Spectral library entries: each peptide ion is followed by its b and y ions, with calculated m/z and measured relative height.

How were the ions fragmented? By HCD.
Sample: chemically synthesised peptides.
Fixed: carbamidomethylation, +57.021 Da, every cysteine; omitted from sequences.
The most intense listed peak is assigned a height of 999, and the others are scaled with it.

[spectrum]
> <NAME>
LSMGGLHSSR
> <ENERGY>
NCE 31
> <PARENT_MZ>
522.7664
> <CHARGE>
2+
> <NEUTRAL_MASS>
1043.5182
mz | Intensity | label
175.1190 | 75 | y1
201.1234 | 284 | b2
262.1510 | 53 | y2
300.1666 | 11 | y5^2+
328.6774 | 75 | y6^2+
332.1638 | 6 | b3
349.1830 | 246 | y3
357.1881 | 373 | y7^2+
389.1853 | 17 | b4
422.7083 | 942 | y8^2+
446.2068 | 33 | b5
466.2244 | 942 | y9^2+
486.2419 | 426 | y4
599.3260 | 86 | y5
656.3475 | 238 | y6
696.3497 | 78 | b7
713.3689 | 999 | y7
783.3818 | 9 | b8
844.4094 | 671 | y8
931.4414 | 453 | y9

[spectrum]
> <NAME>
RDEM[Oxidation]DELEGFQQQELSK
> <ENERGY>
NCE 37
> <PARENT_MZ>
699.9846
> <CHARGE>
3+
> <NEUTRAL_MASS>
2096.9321
mz | Intensity | label
147.1128 | 252 | y1
234.1448 | 663 | y2
272.1353 | 128 | b2
274.6103 | 61 | b4^2+
332.1238 | 73 | b5^2+
347.2289 | 275 | y3
396.6451 | 72 | b6^2+
401.1779 | 196 | b3
453.1871 | 18 | b7^2+
476.2715 | 240 | y4
517.7084 | 9 | b8^2+
546.2191 | 25 | b9^2+
548.2133 | 225 | b4
604.3301 | 215 | y5
663.2403 | 608 | b5
732.3887 | 224 | y6
792.2828 | 999 | b6
860.4472 | 155 | y7
905.3669 | 296 | b7
971.4227 | 69 | y16^2+
1007.5156 | 49 | y8
1034.4095 | 150 | b8
1064.5371 | 161 | y9
1091.4310 | 240 | b9
1193.5797 | 48 | y10
1238.4994 | 52 | b10
1306.6637 | 9 | y11
1366.5580 | 20 | b11
1494.6166 | 7 | b12

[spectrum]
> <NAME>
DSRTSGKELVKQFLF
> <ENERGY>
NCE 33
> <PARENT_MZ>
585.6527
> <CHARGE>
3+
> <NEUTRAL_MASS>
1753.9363
mz | Intensity | label
166.0863 | 999 | y1
203.0663 | 21 | b2
279.1703 | 201 | y2
359.1674 | 55 | b3
366.6854 | 103 | b7^2+
426.2387 | 5 | y3
431.2067 | 436 | b8^2+
460.2150 | 29 | b4
487.7487 | 273 | b9^2+
512.2973 | 5 | y8^2+
537.2829 | 162 | b10^2+
547.2471 | 65 | b5
554.2973 | 29 | y4
601.3304 | 135 | b11^2+
604.2686 | 216 | b6
665.3597 | 188 | b12^2+
682.3923 | 94 | y5
732.3635 | 170 | b7
738.8939 | 339 | b13^2+
781.4607 | 97 | y6
795.4359 | 209 | b14^2+
861.4061 | 62 | b8
894.5447 | 31 | y7
974.4902 | 27 | b9
1023.5873 | 12 | y8
1073.5586 | 47 | b10

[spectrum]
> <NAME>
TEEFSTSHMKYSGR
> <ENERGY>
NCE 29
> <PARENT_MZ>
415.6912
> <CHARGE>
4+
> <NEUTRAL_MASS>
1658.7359
mz | Intensity | label
175.1190 | 328 | y1
231.0975 | 202 | b2
232.1404 | 37 | y2
319.1725 | 204 | y3
385.1855 | 113 | y10^3+
434.2083 | 32 | y11^3+
439.7187 | 339 | y7^2+
482.2358 | 354 | y4
483.2347 | 443 | y8^2+
533.7585 | 357 | y9^2+
577.2746 | 999 | y10^2+
610.3307 | 275 | y5
650.8088 | 221 | y11^2+
741.3712 | 297 | y6
878.4301 | 44 | y7

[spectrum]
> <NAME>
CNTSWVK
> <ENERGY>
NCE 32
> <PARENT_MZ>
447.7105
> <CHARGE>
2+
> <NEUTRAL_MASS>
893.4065
mz | Intensity | label
147.1128 | 999 | y1
246.1812 | 482 | y2
275.0808 | 210 | b2
376.1285 | 68 | b3
432.2605 | 245 | y3
463.1606 | 33 | b4
519.2925 | 359 | y4
620.3402 | 534 | y5
734.3832 | 323 | y6

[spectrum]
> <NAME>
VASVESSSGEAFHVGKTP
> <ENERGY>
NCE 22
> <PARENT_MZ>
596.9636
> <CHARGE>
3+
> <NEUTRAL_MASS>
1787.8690
mz | Intensity | label
116.0706 | 85 | y1
171.1128 | 380 | b2
217.1183 | 47 | y2
258.1448 | 123 | b3
357.2133 | 70 | b4
402.2347 | 36 | y4
428.7374 | 15 | y8^2+
486.2558 | 67 | b5
493.2587 | 10 | y9^2+
501.3031 | 11 | y5
521.7695 | 55 | y10^2+
565.2855 | 62 | y11^2+
573.2878 | 24 | b6
608.8015 | 163 | y12^2+
652.3175 | 364 | y13^2+
660.3199 | 13 | b7
694.3281 | 17 | b14^2+
716.8388 | 740 | y14^2+
766.3730 | 248 | y15^2+
786.8863 | 23 | b16^2+
809.8890 | 999 | y16^2+
837.4101 | 96 | b17^2+
845.4076 | 230 | y17^2+